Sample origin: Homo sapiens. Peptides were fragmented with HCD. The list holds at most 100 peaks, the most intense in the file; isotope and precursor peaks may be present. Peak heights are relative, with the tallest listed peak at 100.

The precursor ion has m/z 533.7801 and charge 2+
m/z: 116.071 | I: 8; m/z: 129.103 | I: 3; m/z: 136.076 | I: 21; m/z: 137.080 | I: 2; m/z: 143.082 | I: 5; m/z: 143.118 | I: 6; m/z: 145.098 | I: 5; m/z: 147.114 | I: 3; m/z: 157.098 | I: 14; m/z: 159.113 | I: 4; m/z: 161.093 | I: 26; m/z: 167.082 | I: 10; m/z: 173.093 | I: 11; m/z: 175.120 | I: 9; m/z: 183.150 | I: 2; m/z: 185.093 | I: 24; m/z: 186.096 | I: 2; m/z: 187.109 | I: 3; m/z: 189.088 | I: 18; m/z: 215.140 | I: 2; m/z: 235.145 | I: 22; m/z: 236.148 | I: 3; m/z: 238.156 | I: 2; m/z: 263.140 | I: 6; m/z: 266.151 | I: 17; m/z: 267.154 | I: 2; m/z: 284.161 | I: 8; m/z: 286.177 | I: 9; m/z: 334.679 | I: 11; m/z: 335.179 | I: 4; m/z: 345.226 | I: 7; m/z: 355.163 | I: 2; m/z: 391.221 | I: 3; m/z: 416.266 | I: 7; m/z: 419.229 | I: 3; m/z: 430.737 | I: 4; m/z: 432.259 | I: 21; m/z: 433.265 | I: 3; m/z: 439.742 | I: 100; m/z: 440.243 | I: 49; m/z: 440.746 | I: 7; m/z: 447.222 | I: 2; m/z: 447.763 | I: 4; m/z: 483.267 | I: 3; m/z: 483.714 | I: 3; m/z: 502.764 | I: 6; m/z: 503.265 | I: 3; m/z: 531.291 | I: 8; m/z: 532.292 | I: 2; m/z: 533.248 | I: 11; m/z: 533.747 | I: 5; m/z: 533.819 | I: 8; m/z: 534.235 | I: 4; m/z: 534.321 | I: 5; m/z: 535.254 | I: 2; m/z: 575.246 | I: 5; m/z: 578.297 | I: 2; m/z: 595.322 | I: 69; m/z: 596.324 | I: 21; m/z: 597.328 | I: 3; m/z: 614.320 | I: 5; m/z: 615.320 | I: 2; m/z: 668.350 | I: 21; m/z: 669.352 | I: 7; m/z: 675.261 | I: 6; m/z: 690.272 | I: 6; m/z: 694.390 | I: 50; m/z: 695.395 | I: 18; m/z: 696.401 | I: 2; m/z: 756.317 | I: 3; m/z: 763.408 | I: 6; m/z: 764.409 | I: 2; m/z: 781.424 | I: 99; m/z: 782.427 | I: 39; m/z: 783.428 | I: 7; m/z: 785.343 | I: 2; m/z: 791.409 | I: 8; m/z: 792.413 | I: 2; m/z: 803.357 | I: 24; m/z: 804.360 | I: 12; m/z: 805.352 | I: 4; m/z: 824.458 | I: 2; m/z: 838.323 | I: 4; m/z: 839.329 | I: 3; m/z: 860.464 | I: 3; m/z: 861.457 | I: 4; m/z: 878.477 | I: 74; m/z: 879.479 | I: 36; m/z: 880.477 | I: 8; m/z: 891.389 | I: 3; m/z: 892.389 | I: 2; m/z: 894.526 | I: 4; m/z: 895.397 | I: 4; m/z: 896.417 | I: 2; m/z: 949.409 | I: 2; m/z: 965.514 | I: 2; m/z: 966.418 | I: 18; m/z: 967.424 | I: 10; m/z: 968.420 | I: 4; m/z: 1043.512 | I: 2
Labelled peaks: 136.076: Y immonium | 137.080: Y immonium M+1 | 157.098: internal SP-28 | 159.113: internal SV-28 | 161.093: a2 | 167.082: internal SP-18 | 175.120: y1 | 185.093: internal SP | 186.096: internal SP M+1 | 187.109: internal SV | 189.088: b2 | 235.145: internal VY-28 | 236.148: internal VY-28 M+1 | 263.140: internal VY | 266.151: internal PSV-18 | 267.154: internal PSV-18 M+1 | 284.161: internal PSV | 345.226: y3 | 355.163: b4-18 | 430.737: y8-18^2 | 432.259: y4 | 433.265: y4 M+1 | 439.742: y8^2 | 440.243: y8^2 M+1 | 440.746: y8^2 M+2 | 578.297: y5-17 | 595.322: y5 | 596.324: y5 M+1 | 597.328: y5 M+2 | 694.390: y6 | 695.395: y6 M+1 | 696.401: y6 M+2 | 763.408: y7-18 | 764.409: y7-18 M+1 | 781.424: y7 | 782.427: y7 M+1 | 783.428: y7 M+2 | 860.464: y8-18 | 861.457: y8-17 | 878.477: y8 | 879.479: y8 M+1 | 880.477: y8 M+2 | 965.514: y9
Ranking:
#1 TSPSVYSGIR - firm
Monoisotopic mass: 1065.5455 Da
Bonds covered: 8 of 9
Organism: Homo sapiens
Observed mass: 1065.546 Da
Order not shown by the fragments: G8-I9